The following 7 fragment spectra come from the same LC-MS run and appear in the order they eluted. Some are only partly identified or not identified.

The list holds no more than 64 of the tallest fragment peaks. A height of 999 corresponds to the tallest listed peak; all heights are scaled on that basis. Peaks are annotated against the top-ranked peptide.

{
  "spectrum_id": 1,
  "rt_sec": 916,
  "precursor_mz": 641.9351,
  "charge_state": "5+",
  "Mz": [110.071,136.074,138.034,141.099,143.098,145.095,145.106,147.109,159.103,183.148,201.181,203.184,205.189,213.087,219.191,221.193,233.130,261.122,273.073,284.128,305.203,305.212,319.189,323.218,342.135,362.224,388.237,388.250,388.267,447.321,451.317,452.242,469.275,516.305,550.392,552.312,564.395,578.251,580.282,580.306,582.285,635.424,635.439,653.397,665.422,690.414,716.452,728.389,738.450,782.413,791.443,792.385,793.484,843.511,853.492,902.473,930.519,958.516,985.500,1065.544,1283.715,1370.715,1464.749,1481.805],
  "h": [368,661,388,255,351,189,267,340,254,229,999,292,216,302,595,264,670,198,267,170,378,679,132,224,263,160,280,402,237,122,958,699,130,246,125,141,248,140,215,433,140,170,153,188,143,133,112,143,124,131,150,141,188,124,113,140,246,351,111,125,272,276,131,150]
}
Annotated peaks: nothing assigned
Suggested sequence: unidentified

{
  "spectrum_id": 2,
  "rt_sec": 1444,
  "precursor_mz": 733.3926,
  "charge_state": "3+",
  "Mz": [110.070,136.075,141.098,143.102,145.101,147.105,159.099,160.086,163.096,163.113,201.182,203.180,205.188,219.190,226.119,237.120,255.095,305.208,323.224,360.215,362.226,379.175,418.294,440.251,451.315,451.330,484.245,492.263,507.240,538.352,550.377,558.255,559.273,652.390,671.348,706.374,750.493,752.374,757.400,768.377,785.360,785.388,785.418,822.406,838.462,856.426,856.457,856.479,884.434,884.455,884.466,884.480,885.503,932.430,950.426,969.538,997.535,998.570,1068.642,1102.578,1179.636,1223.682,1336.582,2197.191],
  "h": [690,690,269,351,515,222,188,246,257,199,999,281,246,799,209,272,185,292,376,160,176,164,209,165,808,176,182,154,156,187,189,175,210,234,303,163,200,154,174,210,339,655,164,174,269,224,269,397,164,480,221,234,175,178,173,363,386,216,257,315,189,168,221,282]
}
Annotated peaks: nothing assigned
Suggested sequence: no confident match

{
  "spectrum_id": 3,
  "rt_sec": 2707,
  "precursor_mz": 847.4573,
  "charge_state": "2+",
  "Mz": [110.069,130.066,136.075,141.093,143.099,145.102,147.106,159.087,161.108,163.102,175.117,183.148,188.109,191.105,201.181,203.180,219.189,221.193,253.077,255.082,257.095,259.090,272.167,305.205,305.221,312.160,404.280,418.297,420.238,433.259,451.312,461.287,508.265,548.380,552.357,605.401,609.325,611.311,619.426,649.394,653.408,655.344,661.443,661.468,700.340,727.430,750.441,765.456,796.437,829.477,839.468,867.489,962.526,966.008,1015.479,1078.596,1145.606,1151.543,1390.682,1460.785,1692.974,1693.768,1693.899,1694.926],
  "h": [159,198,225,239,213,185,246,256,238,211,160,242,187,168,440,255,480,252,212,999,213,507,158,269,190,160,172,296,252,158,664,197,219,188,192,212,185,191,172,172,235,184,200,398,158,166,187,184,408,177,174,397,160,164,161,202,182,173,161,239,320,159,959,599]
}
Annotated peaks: nothing assigned
Suggested sequence: none found

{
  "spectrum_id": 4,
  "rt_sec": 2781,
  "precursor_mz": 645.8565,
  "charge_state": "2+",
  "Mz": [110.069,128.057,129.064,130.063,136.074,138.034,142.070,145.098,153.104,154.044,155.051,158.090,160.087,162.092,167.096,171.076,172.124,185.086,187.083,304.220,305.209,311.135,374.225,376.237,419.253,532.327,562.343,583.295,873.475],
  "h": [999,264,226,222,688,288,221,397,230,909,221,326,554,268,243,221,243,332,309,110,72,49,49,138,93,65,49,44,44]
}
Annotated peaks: nothing assigned
Suggested sequence: unassigned

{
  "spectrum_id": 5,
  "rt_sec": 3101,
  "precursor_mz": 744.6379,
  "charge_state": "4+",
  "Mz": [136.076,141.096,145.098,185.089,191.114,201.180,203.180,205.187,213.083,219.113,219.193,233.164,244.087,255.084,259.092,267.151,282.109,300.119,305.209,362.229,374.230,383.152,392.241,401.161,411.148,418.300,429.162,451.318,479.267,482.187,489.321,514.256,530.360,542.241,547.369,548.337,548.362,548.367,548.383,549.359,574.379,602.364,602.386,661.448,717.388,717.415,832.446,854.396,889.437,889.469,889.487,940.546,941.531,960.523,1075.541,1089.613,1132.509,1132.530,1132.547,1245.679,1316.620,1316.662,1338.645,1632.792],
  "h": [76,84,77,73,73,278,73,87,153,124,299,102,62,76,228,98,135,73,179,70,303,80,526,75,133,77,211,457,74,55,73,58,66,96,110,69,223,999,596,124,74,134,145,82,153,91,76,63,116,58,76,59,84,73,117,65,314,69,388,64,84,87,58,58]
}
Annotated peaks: y1 +K(itraq8) 451.32; b1 +(itraq8)-S 392.24; b7 1075.54; b8 +G 1132.55; b10 +LA 1316.66; cleaved tag 305.21
Suggested sequence: (itraq8)-SNPQSEQGLAEFETEIEMLSK(itraq8) - speculative, 35%

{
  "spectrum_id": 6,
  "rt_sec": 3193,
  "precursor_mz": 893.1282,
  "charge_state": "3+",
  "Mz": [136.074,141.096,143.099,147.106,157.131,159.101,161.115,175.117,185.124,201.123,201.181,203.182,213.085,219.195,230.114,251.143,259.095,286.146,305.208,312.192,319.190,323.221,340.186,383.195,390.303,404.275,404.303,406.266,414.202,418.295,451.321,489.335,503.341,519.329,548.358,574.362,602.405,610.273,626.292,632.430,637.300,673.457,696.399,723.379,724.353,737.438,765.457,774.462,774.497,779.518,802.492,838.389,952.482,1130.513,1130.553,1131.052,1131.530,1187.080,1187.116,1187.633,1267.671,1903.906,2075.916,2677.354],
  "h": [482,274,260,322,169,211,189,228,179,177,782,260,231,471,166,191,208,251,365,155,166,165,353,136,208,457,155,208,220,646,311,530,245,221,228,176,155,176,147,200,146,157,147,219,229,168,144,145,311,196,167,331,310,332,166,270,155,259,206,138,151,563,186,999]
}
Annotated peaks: y1 +R 175.12; y5 610.27; y7 +DI 838.39; y16 1903.91; y20^2+ 1130.55; b1 +(itraq8)-L 418.30; b2 +A 489.34; b5 +IGD 774.46; y3-NH3 286.15; a1 390.30; p 2677.35; imm Y 136.07; y20^2+ M+1 1131.05
Suggested sequence: (itraq8)-LAIGDLATQYFADRDIFC(cam)AGR - fair, 65%

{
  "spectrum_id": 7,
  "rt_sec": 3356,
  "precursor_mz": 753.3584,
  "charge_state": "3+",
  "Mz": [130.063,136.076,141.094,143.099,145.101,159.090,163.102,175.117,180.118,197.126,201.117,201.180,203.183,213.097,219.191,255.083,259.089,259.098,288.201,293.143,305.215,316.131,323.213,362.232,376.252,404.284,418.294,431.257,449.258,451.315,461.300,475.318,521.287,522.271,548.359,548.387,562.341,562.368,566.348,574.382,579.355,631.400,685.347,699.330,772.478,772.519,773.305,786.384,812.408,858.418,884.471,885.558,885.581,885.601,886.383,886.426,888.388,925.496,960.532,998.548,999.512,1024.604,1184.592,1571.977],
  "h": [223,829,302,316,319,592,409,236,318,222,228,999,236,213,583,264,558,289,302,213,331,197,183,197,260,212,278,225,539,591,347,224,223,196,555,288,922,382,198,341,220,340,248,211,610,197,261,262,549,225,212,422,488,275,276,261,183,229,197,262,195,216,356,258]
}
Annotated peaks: nothing assigned
Suggested sequence: no peptide assigned

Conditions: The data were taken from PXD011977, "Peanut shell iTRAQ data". The material is from Arachis hypogaea. iTRAQ-labelled peptides pooled, fractionated by high-pH (pH 9.8) reversed-phase HPLC on a Prominence system, fractions analysed on a TripleTOF 5600. Recorded for this sample: run type: fraction series; material: shell; extract: high-pH reversed-phase peptide fraction; itraq channels: mixed treatment conditions. Proteolysis was carried out with trypsin. Spectra were acquired on TripleTOF 5600.